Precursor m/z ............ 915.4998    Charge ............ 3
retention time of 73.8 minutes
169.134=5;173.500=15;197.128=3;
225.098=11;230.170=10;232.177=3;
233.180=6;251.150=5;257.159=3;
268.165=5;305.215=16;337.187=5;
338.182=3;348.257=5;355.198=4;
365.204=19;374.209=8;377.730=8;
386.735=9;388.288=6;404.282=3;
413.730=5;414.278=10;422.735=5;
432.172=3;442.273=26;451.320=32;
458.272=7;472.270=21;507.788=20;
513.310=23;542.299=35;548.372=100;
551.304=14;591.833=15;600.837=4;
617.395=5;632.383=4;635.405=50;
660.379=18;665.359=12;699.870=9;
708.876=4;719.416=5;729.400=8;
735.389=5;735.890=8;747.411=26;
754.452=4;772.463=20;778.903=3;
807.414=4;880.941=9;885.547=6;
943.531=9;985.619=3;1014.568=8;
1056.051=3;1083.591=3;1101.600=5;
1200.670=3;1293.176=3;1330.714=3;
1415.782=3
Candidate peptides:
#1 [TMTpro]-HAFSPVASVESASGEVLHSPK[TMTpro]	0.99
Modifications: a TMTpro tag on the N-terminus and a TMTpro tag on K21 | Molecular formula: C110[13C]14H196N28[15N]4O37 | Matched intensity: 90% | Bonds covered: 17 of 20 | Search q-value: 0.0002 | Protein: Alpha-2-HS-glycoprotein (Ahsg, P24090) | Location: 306-326 | Observed mass: 2743.478 Da | Stretches of unproven order: A12-E15
Peak assignments:
- 451.320: y1
- 548.372: y2
- 635.405: y3
- 772.463: y4
- 386.735: y4(2+)
- 885.547: y5
- 1415.782: y11
- 442.273: b1
- 513.310: b2
- 257.159: b2(2+)
- 660.379: b3
- 747.411: b4
- 374.209: b4(2+)
- 422.735: b5(2+)
- 943.531: b6
- 472.270: b6(2+)
- 1014.568: b7
- 507.788: b7(2+)
- 1101.600: b8
- 551.304: b8(2+)
- 1200.670: b9
- 600.837: b9(2+)
- 665.359: b10(2+)
- 708.876: b11(2+)
- 880.941: b15(2+)
- 617.395: y3-18
- 754.452: y4-18
- 377.730: y4-18(2+)
- 729.400: b4-18
- 365.204: b4-18(2+)
- 413.730: b5-18(2+)
- 1083.591: b8-18
- 542.299: b8-18(2+)
- 591.833: b9-18(2+)
- 699.870: b11-18(2+)
- 735.389: b12-18(2+)
- 778.903: b13-18(2+)
- 807.414: b14-18(2+)
- 414.278: a1
- 632.383: a3
- 719.416: a4
- 169.134: internal-PV-28
- 197.128: internal-PV
- 225.098: internal-HS
- 251.150: internal-LH
- 268.165: internal-PVA
- 338.182: internal-LHS
- 355.198: internal-SPVA
- 305.215: tag ion
- 735.890: b12-18(2+) isotope

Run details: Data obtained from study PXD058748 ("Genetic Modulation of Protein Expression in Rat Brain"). Derived from Rattus norvegicus. Conditions of this sample: material: whole brain. Proteolytic enzyme: trypsin. MS/MS on Orbitrap Fusion, fragmentation by HCD.